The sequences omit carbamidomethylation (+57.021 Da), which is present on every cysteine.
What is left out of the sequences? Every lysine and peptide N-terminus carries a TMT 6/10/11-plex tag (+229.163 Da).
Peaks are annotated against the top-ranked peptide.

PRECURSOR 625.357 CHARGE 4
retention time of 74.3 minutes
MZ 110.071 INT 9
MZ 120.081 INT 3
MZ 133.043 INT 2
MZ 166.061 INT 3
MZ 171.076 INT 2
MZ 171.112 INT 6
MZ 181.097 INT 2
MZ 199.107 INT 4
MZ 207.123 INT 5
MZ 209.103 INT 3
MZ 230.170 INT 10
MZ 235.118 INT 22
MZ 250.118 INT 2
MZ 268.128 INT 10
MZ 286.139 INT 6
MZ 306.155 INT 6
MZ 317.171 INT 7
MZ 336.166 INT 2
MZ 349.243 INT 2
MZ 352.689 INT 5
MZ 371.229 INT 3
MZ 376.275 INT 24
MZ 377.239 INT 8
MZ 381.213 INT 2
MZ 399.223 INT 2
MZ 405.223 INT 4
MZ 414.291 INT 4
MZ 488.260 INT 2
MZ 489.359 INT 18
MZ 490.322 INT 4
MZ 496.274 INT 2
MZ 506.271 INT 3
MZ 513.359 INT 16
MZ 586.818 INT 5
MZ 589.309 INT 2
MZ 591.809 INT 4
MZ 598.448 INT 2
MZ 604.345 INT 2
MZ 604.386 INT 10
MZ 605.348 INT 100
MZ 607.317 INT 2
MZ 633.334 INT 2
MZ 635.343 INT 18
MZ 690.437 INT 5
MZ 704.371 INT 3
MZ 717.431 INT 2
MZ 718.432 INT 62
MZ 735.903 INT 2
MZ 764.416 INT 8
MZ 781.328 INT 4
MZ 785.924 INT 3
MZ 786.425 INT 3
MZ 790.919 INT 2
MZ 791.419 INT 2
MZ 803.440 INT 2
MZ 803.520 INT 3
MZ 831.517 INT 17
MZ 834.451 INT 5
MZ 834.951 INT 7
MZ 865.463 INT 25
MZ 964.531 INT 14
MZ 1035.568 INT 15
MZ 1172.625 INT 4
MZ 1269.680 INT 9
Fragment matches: 376.275 is y1 +K, 489.359 is y2 +I, 604.386 is y3 +D, 764.416 is y4 +C, 865.463 is y5 +T, 964.531 is y6 +V, 1035.568 is y7 +A, 1172.625 is y8 +H, 586.818 is y8 2+, 1269.680 is y9 +P, 635.343 is y9 2+, 785.924 is y12 2+ +TSL, 834.451 is y13 2+ +P, 377.239 is b1 +F, 490.322 is b2 +I, 605.348 is b3 +D, 718.432 is b4 +L, 831.517 is b5 +L, 349.243 is a1, 690.437 is a4, 803.520 is a5, 171.112 is int. AV, 181.097 is int. PT-H2O, 199.107 is int. PT, 207.123 is int. PH-CO, 209.103 is int. HA, 235.118 is int. PH, 268.128 is int. PTS-H2O, 286.139 is int. PTS, 306.155 is int. PHA, 399.223 is int. LPTS, 405.223 is int. PHAV, 496.274 is int. PTSLP, 506.271 is int. PHAVT, 633.334 is int. PTSLPH, 110.071 is Imm-H, 120.081 is Imm-F, 133.043 is Imm-C(cam), 230.170 is whole tag, 786.425 is y12 2+ 13C, 834.951 is y13 2+ 13C
Putative peptide: FIDLLPTSLPHAVTCDIK 99%
Formula: C109[13C]8H190N24[15N]2O31S
Cleavages seen: 15 of 17
Protein: Cytochrome P450 2C29 (Cyp2c29, Q64458)
Location: 358-375
Observed mass: 2497.399 Da
Order not shown by the fragments: T7-L9

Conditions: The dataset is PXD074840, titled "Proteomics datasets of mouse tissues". The sample comes from Mus musculus. Recorded for this sample: strain: C57BL/6N; sex: male and female mixed in TMT set. The enzyme used for digestion was trypsin. How were the spectra acquired? On Orbitrap Exploris 240, using HCD.